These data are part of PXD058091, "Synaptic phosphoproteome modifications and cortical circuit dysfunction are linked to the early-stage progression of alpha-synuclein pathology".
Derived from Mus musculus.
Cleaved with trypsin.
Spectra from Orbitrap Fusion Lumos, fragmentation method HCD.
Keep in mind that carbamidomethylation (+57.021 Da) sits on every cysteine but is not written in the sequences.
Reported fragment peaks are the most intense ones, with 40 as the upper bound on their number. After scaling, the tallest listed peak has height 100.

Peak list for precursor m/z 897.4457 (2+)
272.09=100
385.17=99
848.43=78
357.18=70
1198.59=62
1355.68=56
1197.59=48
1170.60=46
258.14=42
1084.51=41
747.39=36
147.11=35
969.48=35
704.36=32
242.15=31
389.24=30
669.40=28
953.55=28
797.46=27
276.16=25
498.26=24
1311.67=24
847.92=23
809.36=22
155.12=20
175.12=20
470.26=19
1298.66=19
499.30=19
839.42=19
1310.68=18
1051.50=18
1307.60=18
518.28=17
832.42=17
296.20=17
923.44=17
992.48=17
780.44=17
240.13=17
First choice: ALGVGGAGCGVQGLAS[+79.9663]LAR, 0.99
Chemical formula: C71H125N24O26PS
Theoretical neutral mass: 1792.8655 Da
Matched intensity: 32%
Bonds covered: 4 of 18
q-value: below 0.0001
Residues the ladder does not order: A1-G3, V4-G13, A15-A18
Peak assignments: y1 at 175.12 | b3 at 242.15 | y5-H3PO4 at 499.30 | y7-H3PO4 at 669.40 | y8-H3PO4 at 797.46 | y10-H3PO4 at 953.55 | b13 at 1084.51 | y12-H3PO4 at 1170.60 | b14 at 1197.59 | b14 iso1 at 1198.59 | y14-H3PO4 at 1298.66 | y15-H3PO4 at 1355.68